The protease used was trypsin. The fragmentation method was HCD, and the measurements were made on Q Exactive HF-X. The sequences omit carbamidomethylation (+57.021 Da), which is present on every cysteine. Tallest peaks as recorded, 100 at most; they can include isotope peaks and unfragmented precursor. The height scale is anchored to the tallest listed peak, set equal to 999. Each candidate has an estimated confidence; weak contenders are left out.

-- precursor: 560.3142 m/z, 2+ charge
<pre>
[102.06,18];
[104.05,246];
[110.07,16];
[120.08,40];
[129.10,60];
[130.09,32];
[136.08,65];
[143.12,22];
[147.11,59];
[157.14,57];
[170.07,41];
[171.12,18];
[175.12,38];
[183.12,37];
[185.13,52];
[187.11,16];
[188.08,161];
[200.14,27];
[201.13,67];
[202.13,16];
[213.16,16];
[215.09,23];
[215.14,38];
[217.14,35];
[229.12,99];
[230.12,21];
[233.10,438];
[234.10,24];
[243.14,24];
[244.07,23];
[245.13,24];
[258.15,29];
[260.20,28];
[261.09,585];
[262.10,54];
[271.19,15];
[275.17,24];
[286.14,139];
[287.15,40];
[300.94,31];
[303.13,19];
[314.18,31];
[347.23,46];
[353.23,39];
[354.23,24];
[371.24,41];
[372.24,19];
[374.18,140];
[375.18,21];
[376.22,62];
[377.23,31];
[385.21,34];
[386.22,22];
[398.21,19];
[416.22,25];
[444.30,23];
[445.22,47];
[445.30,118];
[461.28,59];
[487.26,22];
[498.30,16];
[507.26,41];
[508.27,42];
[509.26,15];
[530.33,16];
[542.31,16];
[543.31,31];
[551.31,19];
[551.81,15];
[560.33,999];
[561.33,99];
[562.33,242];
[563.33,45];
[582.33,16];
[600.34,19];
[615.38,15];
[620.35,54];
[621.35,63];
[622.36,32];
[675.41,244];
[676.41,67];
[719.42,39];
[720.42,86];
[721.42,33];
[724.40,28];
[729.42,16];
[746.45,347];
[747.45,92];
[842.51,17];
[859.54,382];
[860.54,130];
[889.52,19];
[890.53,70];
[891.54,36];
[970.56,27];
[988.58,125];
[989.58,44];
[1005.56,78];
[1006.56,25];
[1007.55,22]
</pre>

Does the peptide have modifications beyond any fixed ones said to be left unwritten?
The answer is no.

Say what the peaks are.
- y1 +K, 147.11
- y2 +L, 260.20
- y3 +S, 347.23
- y4 +N, 461.28
- y5 +T, 562.33
- y6 +I, 675.41
- y7 +A, 746.45
- y8 +L, 859.54
- y9 +E, 988.58
- b2 +ME, 261.09
- b3 +L, 374.18
- b4 +A, 445.22
- y1-H2O, 129.10
- y1-NH3, 130.09
- y7-NH3, 729.42
- y8-NH3, 842.51
- y9-H2O, 970.56
- a2, 233.10
- precursor-H2O^2+, 551.31
- int. LA-CO, 157.14
- int. SL-H2O, 183.12
- int. LA, 185.13
- int. SL, 201.13
- int. IT, 215.14
- int. EL, 243.14
- int. TNS, 303.13
- int. ELA, 314.18
- int. ITNS, 416.22
- Imm-E, 102.06
- Imm-M, 104.05
- int. SL isotope, 202.13
- a2 isotope, 234.10
- b2 isotope, 262.10
- b3 isotope, 375.18
- y5 isotope, 563.33
- y6 isotope, 676.41
- y7 isotope, 747.45
- y8 isotope, 860.54
- y9 isotope, 989.58

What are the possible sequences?
MELAITNSLK, 0.99
Likely co-fragmented peptide: IDGLVIMTQK, 2+, precursor 559.33. Ions: b2 229.12, y2 275.17, b3 286.14, y3 376.22, b5 498.30, y4 507.26, y5 620.35, y6 719.42, y8 889.52